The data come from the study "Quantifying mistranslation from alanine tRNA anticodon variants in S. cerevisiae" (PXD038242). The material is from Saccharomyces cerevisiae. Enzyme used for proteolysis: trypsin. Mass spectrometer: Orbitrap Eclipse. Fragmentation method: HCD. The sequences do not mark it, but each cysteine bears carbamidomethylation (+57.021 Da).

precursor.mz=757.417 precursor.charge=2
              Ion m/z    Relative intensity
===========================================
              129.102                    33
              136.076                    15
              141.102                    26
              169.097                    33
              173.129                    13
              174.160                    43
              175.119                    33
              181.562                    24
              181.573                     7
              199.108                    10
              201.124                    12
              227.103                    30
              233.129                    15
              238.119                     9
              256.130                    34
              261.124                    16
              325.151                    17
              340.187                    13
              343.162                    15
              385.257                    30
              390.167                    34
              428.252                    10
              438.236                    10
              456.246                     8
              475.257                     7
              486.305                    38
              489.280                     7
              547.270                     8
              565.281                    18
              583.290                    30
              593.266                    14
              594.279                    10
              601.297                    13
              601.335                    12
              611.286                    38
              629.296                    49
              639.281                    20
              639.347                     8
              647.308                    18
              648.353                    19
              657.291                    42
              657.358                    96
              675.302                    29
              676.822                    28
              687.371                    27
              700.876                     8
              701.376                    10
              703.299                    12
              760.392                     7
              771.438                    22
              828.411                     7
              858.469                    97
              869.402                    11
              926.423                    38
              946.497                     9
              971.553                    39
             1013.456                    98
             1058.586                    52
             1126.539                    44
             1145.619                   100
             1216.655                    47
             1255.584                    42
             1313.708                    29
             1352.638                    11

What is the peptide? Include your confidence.
1. LSPASSLSK(+42.01)DTPLR 0.99

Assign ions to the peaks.
1145.619 y10, 858.469 y7, 657.358 y12^2, 1058.586 y9, 1216.655 y11, 971.553 y8, 486.305 y4, 256.130 int SPA, 169.097 int PA, 175.119 y1, 385.257 y3, 1313.708 y12, 141.102 int PA-CO, 771.438 y6, 648.353 y12-H2O^2, 343.162 int SPAS, 173.129 a2, 601.335 y5, 201.124 b2, 438.236 b5-H2O, 701.376 y13^2 isotope, 199.108 int TP, 428.252 a5, 238.119 int SPA-H2O, 456.246 b5, 700.876 y13^2
Likely co-fragmented peptide: YPEISGLYSSEDR (2+, m/z 758.35): 261.124 b2, 390.167 b3, 647.308 b6, 760.392 b7, 869.402 y7, 926.423 y8, 1013.456 y9, 1126.539 y10, 1255.584 y11, 1352.638 y12